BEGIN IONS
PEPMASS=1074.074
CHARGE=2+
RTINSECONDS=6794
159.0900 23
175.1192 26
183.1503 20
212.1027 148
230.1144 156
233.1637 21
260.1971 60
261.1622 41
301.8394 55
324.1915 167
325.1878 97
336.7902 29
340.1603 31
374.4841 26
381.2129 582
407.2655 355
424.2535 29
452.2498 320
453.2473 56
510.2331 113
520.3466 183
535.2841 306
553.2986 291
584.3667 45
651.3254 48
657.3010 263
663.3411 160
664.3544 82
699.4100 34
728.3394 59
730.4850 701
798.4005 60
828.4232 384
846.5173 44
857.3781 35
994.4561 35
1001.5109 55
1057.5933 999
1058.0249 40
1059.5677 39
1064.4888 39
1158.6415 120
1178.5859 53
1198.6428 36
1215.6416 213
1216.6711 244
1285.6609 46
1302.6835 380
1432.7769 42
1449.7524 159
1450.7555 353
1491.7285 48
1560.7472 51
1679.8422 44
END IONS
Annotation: 212.1027 int(TQ-18), 230.1144 int(TQ), 260.1971 y2, 324.1915 b3-17, 381.2129 b4-17, 407.2655 y3, 452.2498 b5-17, 520.3466 y4, 553.2986 b6-17, 730.4850 y6, 828.4232 b8-17, 1057.5933 y9, 1158.6415 y10, 1198.6428 y11-17, 1215.6416 y11, 1285.6609 y12-17, 1302.6835 y12, 1449.7524 y13
First choice: QVLGATQFSGTPDDPIIFLK, probability 0.90
Molecular formula: C99H155N23O30
Monoisotopic mass: 2146.1310 Da
Explained intensity: 66%
Bond coverage: 9 of 19
From protein: Glutaminase A (SMACR_02525, A0A8S8ZQD4)
Position in protein: 369-388
Protein's organism: Sordaria macrospora
Precursor neutral mass: 2146.133 Da
Residues the ladder does not order: Q1-Q7, P12-D14, P15-I16, L19-K20

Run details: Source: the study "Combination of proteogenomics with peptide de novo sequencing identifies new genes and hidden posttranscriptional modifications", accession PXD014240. Species sampled: Sordaria macrospora. Digestion enzyme: trypsin.